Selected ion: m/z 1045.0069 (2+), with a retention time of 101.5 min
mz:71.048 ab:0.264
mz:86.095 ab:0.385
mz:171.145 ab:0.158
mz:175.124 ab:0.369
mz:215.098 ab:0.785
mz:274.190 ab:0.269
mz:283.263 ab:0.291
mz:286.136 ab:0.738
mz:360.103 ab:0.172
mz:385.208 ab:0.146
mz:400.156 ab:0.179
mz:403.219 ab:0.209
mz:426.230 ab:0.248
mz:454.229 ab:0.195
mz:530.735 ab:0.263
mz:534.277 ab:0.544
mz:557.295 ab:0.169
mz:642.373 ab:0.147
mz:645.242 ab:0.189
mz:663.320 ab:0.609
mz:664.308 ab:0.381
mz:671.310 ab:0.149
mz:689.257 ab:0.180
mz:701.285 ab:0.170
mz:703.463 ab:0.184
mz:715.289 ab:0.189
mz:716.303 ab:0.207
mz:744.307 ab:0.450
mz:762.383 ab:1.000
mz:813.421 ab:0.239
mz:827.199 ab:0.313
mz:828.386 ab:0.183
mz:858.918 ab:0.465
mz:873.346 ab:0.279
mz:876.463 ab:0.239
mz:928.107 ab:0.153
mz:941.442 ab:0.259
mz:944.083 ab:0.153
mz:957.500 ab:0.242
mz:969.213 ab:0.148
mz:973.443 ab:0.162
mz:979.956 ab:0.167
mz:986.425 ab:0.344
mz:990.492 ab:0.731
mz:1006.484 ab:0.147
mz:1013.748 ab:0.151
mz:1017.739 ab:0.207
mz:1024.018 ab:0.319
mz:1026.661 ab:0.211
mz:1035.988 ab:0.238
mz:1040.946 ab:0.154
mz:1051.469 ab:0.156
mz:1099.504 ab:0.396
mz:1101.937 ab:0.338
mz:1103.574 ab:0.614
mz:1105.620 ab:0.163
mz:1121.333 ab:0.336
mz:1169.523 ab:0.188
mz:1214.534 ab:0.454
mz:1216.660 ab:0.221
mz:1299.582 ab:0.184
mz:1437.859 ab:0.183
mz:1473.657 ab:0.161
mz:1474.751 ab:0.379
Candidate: VDAVDDEELLDLVEMEVR - high
Molecular formula: C88H145N21O35S | Source protein: Elongation factor Tu (L484_025018, W9QVI5) | Residues: 214-231 | Precursor neutral mass: 2087.999 Da | Residues the ladder does not order: V1-A3, M15-E16, V17-R18
Annotation:
762.383,y6
286.136,b3
990.492,y8
1103.574,y9
663.320,y5
534.277,y4
1214.534,b11
744.307,b7
1099.504,b10
86.095,imm L/I
1474.751,y12
986.425,b9
873.346,b8
274.190,y2
1035.988,parent-H2O++
1216.660,y10
360.103,int. DDE
385.208,b4

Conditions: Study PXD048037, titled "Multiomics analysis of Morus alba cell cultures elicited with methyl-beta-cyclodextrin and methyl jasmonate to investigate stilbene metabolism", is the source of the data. Origin (species): Morus alba. Sample details: material: suspension culture cells; extract: total protein, phenol extraction, tryptic digest; time: 24 h. Peptides were produced with trypsin as the protease. Instrument: 6550 iFunnel Q-TOF LC/MS; fragmentation: CID.